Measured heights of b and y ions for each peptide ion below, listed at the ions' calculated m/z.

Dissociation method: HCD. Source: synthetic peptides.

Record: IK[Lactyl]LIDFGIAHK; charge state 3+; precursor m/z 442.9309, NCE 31
147.113 36 y1
234.650 7 y4 2+
284.172 40 y2
314.207 99 b2
336.695 26 y6 2+
355.209 64 y3
394.208 7 y7 2+
427.292 77 b3
450.751 3 y8 2+
468.293 33 y4
507.293 17 y9 2+
525.314 100 y5
540.376 17 b4
607.351 7 y10 2+
655.403 50 b5
672.383 60 y6
787.410 41 y7
859.492 3 b7
900.494 21 y8
1013.578 2 y9

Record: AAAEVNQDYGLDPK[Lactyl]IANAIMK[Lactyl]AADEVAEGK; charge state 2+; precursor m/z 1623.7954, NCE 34
143.081 33 b2
147.113 24 y1
204.134 67 y2
214.119 43 b3
333.177 22 y3
343.161 87 b4
404.214 100 y4
442.230 56 b5
503.282 38 y5
632.325 34 y6
684.331 33 b7
747.352 46 y7
799.358 33 b8
818.389 86 y8
889.426 77 y9
1089.542 34 y10
1220.583 64 y11
1333.667 27 y12
1589.784 25 y15

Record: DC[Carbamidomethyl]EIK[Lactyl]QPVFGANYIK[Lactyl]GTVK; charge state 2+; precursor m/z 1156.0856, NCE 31
147.113 11 y1
246.181 7 y2
347.229 12 y3
404.250 21 y4
604.366 13 y5
623.792 4 b10 2+
716.332 3 b12 2+
717.451 4 y6
733.406 5 y13 2+
797.435 4 y14 2+
880.514 5 y7
943.419 3 b7
954.464 2 b15 2+
994.557 17 y8
1018.557 1 y17 2+
1065.594 5 y9
1083.033 10 b18 2+
1122.615 27 y10
1269.684 28 y11
1368.752 10 y12
1465.805 100 y13
1593.864 5 y14
1594.721 2 b13
1793.980 6 y15
1907.921 1 b15

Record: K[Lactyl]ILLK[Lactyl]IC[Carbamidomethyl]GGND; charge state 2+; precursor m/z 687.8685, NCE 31
134.045 3 y1
248.088 28 y2
305.109 6 y3
314.207 61 b2
362.131 14 y4
370.749 16 b5 2+
427.292 100 b3
540.376 46 b4
564.328 1 b9 2+
740.492 52 b5
853.576 15 b6
1070.628 4 b8
1127.649 1 b9

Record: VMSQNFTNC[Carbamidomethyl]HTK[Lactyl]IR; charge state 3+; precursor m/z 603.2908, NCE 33
175.119 100 y1
231.116 88 b2
288.203 35 y2
318.148 16 b3
363.716 14 y5 2+
488.319 61 y3
589.367 97 y4
726.426 88 y5

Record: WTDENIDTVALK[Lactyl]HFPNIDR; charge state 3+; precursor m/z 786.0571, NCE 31
175.119 50 y1
288.134 35 b2
290.146 12 y2
381.201 1 y6 2+
403.161 10 b3
403.230 7 y3
449.730 9 y7 2+
517.273 3 y4
532.204 8 b4
549.788 11 y8 2+
606.330 21 y9 2+
614.326 100 y5
641.849 31 y10 2+
646.247 4 b5
691.383 10 y11 2+
741.907 20 y12 2+
761.394 56 y6
799.420 49 y13 2+
855.962 19 y14 2+
898.453 85 y7
912.984 22 y15 2+
977.505 12 y16 2+
1035.019 43 y17 2+
1085.542 23 y18 2+
1091.526 2 b18 2+
1098.569 42 y8
1145.511 1 b10
1211.653 29 y9
1258.595 1 b11
1282.690 31 y10
1381.759 9 y11
1482.806 6 y12
1597.833 12 y13

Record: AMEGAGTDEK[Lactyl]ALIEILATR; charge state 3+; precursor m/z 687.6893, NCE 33
175.119 15 y1
203.085 14 b2
230.648 1 y4 2+
276.167 15 y2
332.127 4 b3
347.204 36 y3
389.149 3 b4
460.186 5 b5
460.288 41 y4
517.208 1 b6
531.724 5 b10 2+
567.243 4 b11 2+
573.372 51 y5
600.372 1 y10 2+
618.255 4 b7
623.785 1 b12 2+
680.327 1 b13 2+
702.414 100 y6
733.282 4 b8
815.499 75 y7
862.325 8 b9
928.583 40 y8
999.620 35 y9
1062.441 10 b10
1133.478 20 b11
1199.736 6 y10
1246.562 9 b12
1328.778 2 y11
1443.805 2 y12
1488.689 1 b14

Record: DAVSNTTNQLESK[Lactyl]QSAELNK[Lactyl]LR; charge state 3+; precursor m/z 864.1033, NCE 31
175.119 85 y1
187.071 49 b2
286.140 14 b3
288.203 43 y2
373.172 18 b4
458.267 6 y7 2+
488.319 22 y3
565.812 4 y9 2+
602.362 38 y4
665.870 12 y10 2+
715.446 38 y5
844.489 69 y6
915.526 40 y7
931.412 2 b9
938.432 4 b17 2+
1002.558 100 y8
1044.496 7 b10
1130.616 71 y9
1173.538 3 b11
1208.596 4 b21 2+
1546.807 4 y12
1659.891 7 y13